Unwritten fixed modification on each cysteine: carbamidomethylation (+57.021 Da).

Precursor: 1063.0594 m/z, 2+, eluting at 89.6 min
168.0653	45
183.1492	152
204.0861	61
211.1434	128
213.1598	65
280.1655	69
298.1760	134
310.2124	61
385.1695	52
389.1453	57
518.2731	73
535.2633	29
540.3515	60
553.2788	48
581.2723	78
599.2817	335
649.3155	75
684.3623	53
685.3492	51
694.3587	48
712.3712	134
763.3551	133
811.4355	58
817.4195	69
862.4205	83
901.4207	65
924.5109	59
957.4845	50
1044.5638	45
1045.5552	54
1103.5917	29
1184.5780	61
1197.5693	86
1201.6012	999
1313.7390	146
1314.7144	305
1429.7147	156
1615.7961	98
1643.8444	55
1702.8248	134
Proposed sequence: VLPLSWDIPELVNMGQWK
Assignment confidence: almost certain
Mods: none | Explained intensity: 68% | Peptide ends: one end was not made by the enzyme
Annotation: 183.15 is internal-LP-CO, 211.14 is internal-LP, 213.16 is b2, 280.17 is internal-PLS-H2O, 298.18 is internal-PLS, 310.21 is b3, 389.15 is internal-SWD, 518.27 is y4, 599.28 is internal-PLSWD, 649.32 is y5, 712.37 is internal-PLSWDI, 763.36 is y6, 811.44 is b7, 862.42 is y7, 924.51 is b8, 1184.58 is y10-NH3, 1201.60 is y10, 1429.71 is y12, 1615.80 is y13, 1702.82 is y14

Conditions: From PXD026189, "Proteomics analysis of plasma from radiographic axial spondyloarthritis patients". Species sampled: Homo sapiens. Recorded for this sample: material: depleted plasma; treatment: adalimumab; clinical group: axial spondyloarthritis, non-responder. The proteins were cleaved with trypsin. Instrument for these spectra: Q Exactive HF.